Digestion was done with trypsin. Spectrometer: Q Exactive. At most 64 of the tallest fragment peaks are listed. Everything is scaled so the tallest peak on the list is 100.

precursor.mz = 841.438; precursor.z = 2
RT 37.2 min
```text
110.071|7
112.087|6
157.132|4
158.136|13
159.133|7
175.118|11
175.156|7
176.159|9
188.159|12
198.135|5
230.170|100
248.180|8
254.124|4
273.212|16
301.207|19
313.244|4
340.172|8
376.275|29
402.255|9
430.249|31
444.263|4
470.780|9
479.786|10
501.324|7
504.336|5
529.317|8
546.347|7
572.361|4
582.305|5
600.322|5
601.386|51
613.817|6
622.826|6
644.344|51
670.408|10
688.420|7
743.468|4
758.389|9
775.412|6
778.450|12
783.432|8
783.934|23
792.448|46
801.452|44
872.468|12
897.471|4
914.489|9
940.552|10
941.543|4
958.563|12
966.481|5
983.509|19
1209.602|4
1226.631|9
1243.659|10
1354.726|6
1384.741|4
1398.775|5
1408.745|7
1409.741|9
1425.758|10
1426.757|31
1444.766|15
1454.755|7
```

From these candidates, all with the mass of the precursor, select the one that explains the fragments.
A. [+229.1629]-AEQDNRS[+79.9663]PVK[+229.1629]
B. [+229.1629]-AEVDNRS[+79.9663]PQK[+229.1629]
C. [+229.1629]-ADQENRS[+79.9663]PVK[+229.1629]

It is B, [+229.1629]-AEVDNRS[+79.9663]PQK[+229.1629]. A count of matched b and y ions gives 3 for A, 9 for B and 2 for C.

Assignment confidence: almost certain, 99%
Matched peaks: 230.170 whole tag; 601.386 y3; 644.344 b4; 792.448 parent-H3PO4(2+); 430.249 b2; 376.275 y1; 301.207 b1; 983.509 b7-H3PO4; 273.212 a1; 670.408 y4-H3PO4; 940.552 y6-H3PO4; 914.489 b6; 402.255 a2; 470.780 y6-H3PO4(2+); 758.389 b5; 529.317 b3; 501.324 a3; 112.087 immonium R-NH3; 504.336 y2